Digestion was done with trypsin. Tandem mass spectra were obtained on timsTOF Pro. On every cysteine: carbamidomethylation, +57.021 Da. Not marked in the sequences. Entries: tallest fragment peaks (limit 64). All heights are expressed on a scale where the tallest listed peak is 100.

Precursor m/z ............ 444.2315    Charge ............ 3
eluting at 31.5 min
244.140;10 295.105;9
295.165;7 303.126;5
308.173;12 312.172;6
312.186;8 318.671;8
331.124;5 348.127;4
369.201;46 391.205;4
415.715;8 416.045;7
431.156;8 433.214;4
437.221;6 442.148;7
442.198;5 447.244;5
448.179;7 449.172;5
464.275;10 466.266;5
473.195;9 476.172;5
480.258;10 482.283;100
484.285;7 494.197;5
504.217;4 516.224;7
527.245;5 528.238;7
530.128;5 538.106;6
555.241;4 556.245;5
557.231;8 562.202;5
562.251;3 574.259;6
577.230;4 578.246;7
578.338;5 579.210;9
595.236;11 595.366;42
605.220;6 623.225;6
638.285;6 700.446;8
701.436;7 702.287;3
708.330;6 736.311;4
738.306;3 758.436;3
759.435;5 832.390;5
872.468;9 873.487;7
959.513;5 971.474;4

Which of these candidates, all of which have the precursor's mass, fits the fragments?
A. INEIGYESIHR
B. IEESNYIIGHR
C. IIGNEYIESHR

B, that is, IEESNYIIGHR. Totals of matched b and y ions: 1 for A, 9 for B and 1 for C.

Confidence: almost certain, 99%
Fragment matches: 308.17 = int IGH, 312.17 = y2, 331.12 = int ESN, 369.20 = y3, 464.28 = y4-18, 480.26 = y8^2+, 482.28 = y4, 555.24 = b5-18, 578.34 = y5-17, 595.37 = y5, 736.31 = b6, 758.44 = y6, 872.47 = y7, 959.51 = y8